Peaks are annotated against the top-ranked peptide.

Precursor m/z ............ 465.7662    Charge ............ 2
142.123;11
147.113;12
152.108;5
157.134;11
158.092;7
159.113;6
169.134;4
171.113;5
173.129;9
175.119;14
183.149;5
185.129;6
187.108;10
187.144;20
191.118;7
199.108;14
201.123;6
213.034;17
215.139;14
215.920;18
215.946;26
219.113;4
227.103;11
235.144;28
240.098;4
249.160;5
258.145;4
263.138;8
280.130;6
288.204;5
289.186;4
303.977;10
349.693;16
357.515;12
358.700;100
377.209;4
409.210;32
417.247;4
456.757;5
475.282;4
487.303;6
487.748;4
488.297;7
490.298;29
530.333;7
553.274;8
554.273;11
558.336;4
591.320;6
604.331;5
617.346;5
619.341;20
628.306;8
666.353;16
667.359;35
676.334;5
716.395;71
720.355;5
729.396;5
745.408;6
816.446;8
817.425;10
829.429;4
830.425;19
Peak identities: y1 +R at 175.119; y4 +TLT at 490.298; y5 +E at 619.341; y6 +P at 716.395; y6++ at 358.700; b2 +LT at 215.139; y1-NH3 at 158.092; y6-H2O++ at 349.693; a2 at 187.144; p-H2O++ at 456.757
Proposed peptide: LTPETLTR
Estimated confidence: secure, 98%
Modifications: none
Formula: C40H71N11O14
Calculated monoisotopic mass: 929.5182 Da
Explained intensity: 37%
Neutral mass: 929.518 Da

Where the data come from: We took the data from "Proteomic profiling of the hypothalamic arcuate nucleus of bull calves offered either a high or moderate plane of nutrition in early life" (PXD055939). Organism of origin: Bos taurus. Digested with trypsin. Instrument and fragmentation method: Q Exactive HF, HCD.